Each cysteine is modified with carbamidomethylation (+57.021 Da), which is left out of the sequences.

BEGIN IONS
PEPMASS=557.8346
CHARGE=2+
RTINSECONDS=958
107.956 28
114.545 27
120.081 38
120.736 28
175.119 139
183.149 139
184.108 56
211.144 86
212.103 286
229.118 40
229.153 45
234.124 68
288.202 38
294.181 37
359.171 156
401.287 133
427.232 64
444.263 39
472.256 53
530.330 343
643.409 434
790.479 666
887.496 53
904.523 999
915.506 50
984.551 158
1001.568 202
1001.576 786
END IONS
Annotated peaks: y1 at 175.119 | y2 at 288.202 | y3 at 401.287 | y4 at 530.330 | y5 at 643.409 | y6 at 790.479 | y7 at 904.523 | y8 at 1001.576 | b2 at 211.144 | b4 at 472.256 | y7-NH3 at 887.496 | y8-NH3 at 984.551 | a2 at 183.149 | a4 at 444.263 | internal PN-CO at 184.108 | internal PN at 212.103 | internal PNF at 359.171 | Imm-F at 120.081
Possible identities:
1) LPNFLELIR: firm, 99%
Elemental formula: C53H87N13O13
Mass error: +0.0 ppm
Share of listed intensity explained: 89%
Neutral mass: 1113.655 Da

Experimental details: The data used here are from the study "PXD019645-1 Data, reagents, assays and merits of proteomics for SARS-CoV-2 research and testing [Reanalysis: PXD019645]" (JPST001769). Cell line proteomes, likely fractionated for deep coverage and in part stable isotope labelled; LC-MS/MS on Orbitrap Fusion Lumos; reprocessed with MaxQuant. The peptides come from proteins digested with trypsin. Spectra from Orbitrap Fusion Lumos.